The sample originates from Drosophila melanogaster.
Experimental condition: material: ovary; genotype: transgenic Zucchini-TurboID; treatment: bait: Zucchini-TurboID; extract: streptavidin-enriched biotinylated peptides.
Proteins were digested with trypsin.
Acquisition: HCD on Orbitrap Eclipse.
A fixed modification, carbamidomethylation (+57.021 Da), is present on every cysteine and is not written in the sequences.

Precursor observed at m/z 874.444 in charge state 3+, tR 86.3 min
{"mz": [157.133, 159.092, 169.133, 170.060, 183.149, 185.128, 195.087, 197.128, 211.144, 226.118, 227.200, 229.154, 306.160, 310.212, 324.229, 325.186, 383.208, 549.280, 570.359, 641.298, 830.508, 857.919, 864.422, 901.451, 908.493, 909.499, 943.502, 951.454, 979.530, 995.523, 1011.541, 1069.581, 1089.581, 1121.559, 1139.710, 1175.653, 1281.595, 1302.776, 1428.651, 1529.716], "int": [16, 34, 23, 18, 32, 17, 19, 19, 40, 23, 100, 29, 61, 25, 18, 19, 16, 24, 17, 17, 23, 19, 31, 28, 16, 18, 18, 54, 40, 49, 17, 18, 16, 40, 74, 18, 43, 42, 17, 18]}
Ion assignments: y2 306.16 | y4 549.28 | y7 864.42 | y8 951.45 | y10 1121.56 | y11 1281.60 | y11^2 641.30 | y12 1428.65 | y13 1529.72 | b3 383.21 | b8 908.49 | b9 979.53 | b11-H2O 1175.65 | PVQ internal 325.19 | imm W 159.09 | b8+i 909.50
Peptide candidates:
1) WPVQNGLLAITFCGLSSLDKDMR | 99%
Calculated monoisotopic mass: 2620.3142 Da
Share of listed intensity explained: 40%
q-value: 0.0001
Protein match: Nucleolar pre-ribosomal-associated protein 1 (Dmel\CG12499, Q9VD07)
Taxon: Drosophila melanogaster
Precursor neutral mass: 2620.310 Da
Order not fixed by the main ion series: W1-V3, Q4-L8, G14-L15, S17-D19, K20-D21, M22-R23